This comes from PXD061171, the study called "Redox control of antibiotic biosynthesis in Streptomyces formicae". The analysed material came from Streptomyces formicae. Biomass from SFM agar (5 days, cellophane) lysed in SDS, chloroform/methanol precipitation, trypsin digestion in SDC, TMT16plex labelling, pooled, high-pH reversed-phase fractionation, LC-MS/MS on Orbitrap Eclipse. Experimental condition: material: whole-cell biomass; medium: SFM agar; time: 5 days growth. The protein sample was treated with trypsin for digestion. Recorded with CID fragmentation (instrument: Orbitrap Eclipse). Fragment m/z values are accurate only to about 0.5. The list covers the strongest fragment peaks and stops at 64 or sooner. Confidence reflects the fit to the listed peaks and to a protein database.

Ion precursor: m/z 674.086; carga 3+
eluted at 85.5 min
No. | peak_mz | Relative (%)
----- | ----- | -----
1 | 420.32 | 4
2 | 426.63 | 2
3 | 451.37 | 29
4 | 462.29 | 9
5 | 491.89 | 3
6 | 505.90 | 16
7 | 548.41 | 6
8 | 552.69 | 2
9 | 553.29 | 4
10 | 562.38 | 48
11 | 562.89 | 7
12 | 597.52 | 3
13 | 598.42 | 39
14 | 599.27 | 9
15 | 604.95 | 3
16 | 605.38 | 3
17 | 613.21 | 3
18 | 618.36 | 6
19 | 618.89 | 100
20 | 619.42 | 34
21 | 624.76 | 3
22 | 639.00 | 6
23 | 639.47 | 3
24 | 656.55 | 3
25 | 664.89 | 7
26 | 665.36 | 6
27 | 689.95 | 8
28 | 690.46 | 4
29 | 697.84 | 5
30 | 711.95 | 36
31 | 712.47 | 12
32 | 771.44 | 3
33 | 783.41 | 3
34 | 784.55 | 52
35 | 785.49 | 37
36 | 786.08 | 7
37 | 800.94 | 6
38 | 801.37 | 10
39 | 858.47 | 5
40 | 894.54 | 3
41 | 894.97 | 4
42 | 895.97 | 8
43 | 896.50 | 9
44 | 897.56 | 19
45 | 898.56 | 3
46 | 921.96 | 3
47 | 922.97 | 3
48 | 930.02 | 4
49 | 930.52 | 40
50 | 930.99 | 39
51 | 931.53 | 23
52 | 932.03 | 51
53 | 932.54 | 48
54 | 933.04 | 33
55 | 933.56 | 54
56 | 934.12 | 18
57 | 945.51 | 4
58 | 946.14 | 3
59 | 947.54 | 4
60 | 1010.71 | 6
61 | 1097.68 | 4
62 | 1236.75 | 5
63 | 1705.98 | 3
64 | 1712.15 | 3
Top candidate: (+304.21)-DK(+304.21)ASLIWFK(+304.21), probability 0.99
Calculated mass: 2019.2339 Da
Bond coverage: 6 of 8
Observed mass: 2019.236 Da
Residues the ladder does not order: K2-A3, S4-L5
Identified fragments: 451.37 -> y1 +K(+304.21), 598.42 -> y2 +F, 784.55 -> y3 +W, 897.56 -> y4 +I, 1097.68 -> y6 +SL, 801.37 -> y8^2+ +K(+304.21)A, 420.32 -> b1 +(+304.21)-D, 462.29 -> b3^2+ +K(+304.21)A, 562.38 -> b5^2+ +SL, 1236.75 -> b6 +I, 618.89 -> b6^2+, 711.95 -> b7^2+ +W, 505.90 -> y5^2+ or b4^2+, 599.27 -> y2 isotope, 898.56 -> y4 isotope